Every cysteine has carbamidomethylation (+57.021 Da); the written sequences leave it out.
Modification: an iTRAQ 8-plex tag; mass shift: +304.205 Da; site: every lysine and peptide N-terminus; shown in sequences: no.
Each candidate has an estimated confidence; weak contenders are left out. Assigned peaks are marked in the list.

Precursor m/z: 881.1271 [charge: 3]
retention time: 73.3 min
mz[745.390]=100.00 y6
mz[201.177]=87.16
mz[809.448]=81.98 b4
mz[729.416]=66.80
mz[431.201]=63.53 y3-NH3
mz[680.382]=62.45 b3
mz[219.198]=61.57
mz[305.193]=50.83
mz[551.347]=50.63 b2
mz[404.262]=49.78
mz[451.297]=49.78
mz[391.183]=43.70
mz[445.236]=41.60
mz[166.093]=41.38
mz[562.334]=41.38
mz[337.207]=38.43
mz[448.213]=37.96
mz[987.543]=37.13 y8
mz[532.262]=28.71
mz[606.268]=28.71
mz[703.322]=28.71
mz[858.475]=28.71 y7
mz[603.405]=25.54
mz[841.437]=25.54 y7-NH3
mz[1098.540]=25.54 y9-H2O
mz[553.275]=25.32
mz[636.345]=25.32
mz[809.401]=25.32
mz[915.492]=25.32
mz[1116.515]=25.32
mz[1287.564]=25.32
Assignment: VFEEFNVDLQEELPSLWSR
Probability: 0.90
PTMs: only the fixed ones; Elemental formula: C114[13C]7H181N28[15N]O37; Matched intensity: 35%; Source protein: Amphiphysin (Amph, O08838); Taxon: Rattus norvegicus; Measured neutral mass: 2640.359 Da; Stretches of unproven order: V1-F2, F5-E11, P14-R19

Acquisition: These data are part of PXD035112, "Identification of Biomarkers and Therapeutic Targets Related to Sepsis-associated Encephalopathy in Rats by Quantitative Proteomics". The material is from Rattus norvegicus. The study looks for brain proteins altered in sepsis-associated encephalopathy in a rat model. Rats got cecal ligation and puncture (CLP) or sham surgery, whole brains were taken 24 h later, and pooled brain lysates from both groups were compared by isobaric-labelled quantitative proteomics. Digestion: trypsin. MS/MS acquired on TripleTOF 5600.